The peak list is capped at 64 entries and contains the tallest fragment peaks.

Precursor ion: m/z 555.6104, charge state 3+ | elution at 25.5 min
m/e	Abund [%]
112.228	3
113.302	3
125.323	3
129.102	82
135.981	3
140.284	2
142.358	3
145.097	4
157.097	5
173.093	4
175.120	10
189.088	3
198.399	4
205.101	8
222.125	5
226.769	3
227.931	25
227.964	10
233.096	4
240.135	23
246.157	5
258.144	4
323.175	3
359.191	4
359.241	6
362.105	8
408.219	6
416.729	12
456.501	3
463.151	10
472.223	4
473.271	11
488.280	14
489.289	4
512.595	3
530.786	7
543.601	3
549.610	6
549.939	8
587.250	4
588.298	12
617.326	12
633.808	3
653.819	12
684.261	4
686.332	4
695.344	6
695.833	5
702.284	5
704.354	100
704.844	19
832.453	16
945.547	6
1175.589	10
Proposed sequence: EKTMDDLKSEELAR
Confidence in the match: confident
Next best: none
Modified residues: none | Formula: C68H117N19O27S | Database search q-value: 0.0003 | From protein: Protein Shroom2 (Shroom2, A2ALU4) | Location: 1176-1189 | Precursor neutral mass: 1663.809 Da | Stretches of unproven order: none
Peak assignments: y1 175.120, y2 246.157, y3 359.241, y4 488.280, y5 617.326, y6 704.354, y7 832.453, y7++ 416.729, y8 945.547, y8++ 473.271, y9++ 530.786, y10 1175.589, y10++ 588.298, y11++ 653.819, y13+++ 512.595, b2 258.144, b3 359.191, y7-NH3++ 408.219, y12-H2O++ 695.344, y12-NH3++ 695.833, b2-H2O 240.135, b4-H2O 472.223, b5-H2O 587.250, b6-H2O 702.284, p-H2O+++ 549.610, p-NH3+++ 549.939, internal TM-CO 205.101, internal TM 233.096, internal TMDD 463.151

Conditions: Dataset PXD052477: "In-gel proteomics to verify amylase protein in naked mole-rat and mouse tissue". Species in the dataset: Mus musculus and Heterocephalus glaber. Conditions of this sample: extract: in-gel tryptic digest. The digest was prepared with trypsin. MS2 spectra: HCD, acquired on Orbitrap Exploris 480.